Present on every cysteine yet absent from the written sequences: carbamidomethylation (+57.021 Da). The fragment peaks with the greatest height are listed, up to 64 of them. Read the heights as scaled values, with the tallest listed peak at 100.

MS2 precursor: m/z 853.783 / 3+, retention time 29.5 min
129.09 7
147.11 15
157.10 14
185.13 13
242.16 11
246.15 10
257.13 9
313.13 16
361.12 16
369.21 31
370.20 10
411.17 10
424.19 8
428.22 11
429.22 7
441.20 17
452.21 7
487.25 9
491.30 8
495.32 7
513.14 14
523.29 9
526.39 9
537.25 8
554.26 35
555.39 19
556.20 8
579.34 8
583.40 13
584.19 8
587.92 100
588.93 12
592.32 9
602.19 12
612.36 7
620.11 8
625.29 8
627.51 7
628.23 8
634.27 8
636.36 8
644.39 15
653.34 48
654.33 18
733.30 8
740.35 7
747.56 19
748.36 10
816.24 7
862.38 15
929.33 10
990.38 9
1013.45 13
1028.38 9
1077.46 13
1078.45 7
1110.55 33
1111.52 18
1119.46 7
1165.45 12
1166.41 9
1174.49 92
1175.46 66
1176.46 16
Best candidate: ALQQLVSSGESTALPSQDLM[Oxidation]QIVK (prob. 99%)
PTMs: oxidation on M20
Formula: C109H187N29O39S
Monoisotopic mass: 2558.3262 Da
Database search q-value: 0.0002
Taxon: Drosophila melanogaster
Stretches of unproven order: A1-L2, S8-E10, S11-A13, D18-L19, Q21-I22
Fragment annotation:
- 129.09: y1-H2O
- 147.11: y1
- 157.10: a2
- 185.13: b2
- 246.15: y2
- 313.13: b3
- 424.19: b4-NH3
- 441.20: b4
- 487.25: y4
- 537.25: b5-NH3
- 554.26: b5
- 587.92: y10^2
- 592.32: b12-H2O^2
- 625.29: a6
- 634.27: y5
- 636.36: b6-NH3
- 644.39: y11^2
- 653.34: b6
- 654.33: b6 iso1
- 740.35: b7
- 862.38: y7
- 990.38: y8
- 1013.45: b10
- 1077.46: y9
- 1078.45: y9 iso1
- 1174.49: y10
- 1175.46: y10 iso1

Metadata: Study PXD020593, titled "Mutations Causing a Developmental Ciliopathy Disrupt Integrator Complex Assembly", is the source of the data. Species listed for the study: Drosophila melanogaster and Homo sapiens. Proteins were subjected to digestion with trypsin. MS instrument: Orbitrap Fusion. The fragment scans are low resolution (about ±0.5 m/z).